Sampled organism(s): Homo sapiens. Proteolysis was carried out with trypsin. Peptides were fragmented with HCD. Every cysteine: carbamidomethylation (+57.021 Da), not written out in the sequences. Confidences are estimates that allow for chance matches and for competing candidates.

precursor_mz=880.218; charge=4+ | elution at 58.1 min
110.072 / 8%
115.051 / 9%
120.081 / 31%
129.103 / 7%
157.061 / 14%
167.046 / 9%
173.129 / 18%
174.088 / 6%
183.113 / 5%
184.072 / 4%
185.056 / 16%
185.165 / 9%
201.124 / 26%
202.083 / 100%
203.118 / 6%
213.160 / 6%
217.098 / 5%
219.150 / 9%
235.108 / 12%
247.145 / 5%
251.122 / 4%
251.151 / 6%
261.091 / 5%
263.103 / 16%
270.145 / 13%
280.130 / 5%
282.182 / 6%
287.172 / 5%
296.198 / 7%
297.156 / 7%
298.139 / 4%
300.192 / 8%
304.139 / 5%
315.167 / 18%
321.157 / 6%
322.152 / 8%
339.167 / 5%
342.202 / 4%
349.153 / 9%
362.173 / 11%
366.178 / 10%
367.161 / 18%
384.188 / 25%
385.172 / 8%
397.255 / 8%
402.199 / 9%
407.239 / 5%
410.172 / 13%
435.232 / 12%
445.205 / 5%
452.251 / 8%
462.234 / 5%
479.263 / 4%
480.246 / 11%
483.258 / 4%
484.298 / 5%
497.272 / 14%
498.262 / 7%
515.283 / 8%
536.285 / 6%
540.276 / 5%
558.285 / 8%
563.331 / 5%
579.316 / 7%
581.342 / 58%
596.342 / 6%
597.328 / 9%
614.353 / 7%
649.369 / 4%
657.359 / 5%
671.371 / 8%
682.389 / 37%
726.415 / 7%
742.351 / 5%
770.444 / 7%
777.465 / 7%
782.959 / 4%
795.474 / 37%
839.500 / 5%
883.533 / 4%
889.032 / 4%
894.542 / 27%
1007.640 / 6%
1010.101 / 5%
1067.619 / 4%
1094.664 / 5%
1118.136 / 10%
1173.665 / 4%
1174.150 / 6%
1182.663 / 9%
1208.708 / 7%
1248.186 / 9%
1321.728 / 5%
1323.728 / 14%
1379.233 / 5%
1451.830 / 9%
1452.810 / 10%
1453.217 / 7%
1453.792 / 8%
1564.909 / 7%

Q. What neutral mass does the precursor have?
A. The m/z less the proton mass (1.00728), all multiplied by 4, is 3516.843 Da.

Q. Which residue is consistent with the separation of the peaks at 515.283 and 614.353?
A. The two peaks differ by 99.070; this matches valine (V), residue mass 99.068.

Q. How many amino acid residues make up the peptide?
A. Number of residues: 31.

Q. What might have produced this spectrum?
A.
#1 SNISLVFDFMETDLEVIIKDNSLVLTPSHIK | 99%

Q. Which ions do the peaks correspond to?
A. 110.072 [imm H], 120.081 [imm F], 129.103 [y1-H2O], 173.129 [internal IS-CO], 174.088 [a2], 183.113 [internal IS-H2O], 184.072 [b2-H2O], 185.056 [b2-NH3], 185.165 [internal LV-CO], 201.124 [internal IS], 202.083 [b2], 213.160 [internal LV], 219.150 [internal VF-CO], 235.108 [internal FD-CO], 247.145 [internal VF], 251.151 [internal HI], 261.091 [internal ME], 263.103 [internal FD], 282.182 [internal SLV-H2O], 287.172 [a3], 297.156 [b3-H2O], 298.139 [b3-NH3], 300.192 [internal SLV], 304.139 [internal PSH-H2O], 315.167 [b3], 322.152 [internal PSH], 342.202 [internal LEV], 362.173 [internal VFD], 384.188 [b4-H2O], 385.172 [b4-NH3], 397.255 [y3], 402.199 [b4], 410.172 [internal FDF], 435.232 [internal PSHI], 445.205 [internal KDNS], 497.272 [b5-H2O], 498.262 [b5-NH3], 515.283 [b5], 563.331 [y5-H2O], 581.342 [y5], 596.342 [b6-H2O], 597.328 [b6-NH3], 614.353 [b6], 682.389 [y6], 726.415 [y13^2], 777.465 [y7-H2O], 782.959 [y14^2], 795.474 [y7], 839.500 [y15^2], 889.032 [y16^2], 894.542 [y8], 1010.101 [y18^2], 1067.619 [y19^2], 1094.664 [y10], 1118.136 [y20^2], 1174.150 [y21-NH3^2], 1182.663 [y21^2], 1208.708 [y11], 1248.186 [y22^2], 1323.728 [y12], 1379.233 [y24^2], 1451.830 [y13], 1564.909 [y14]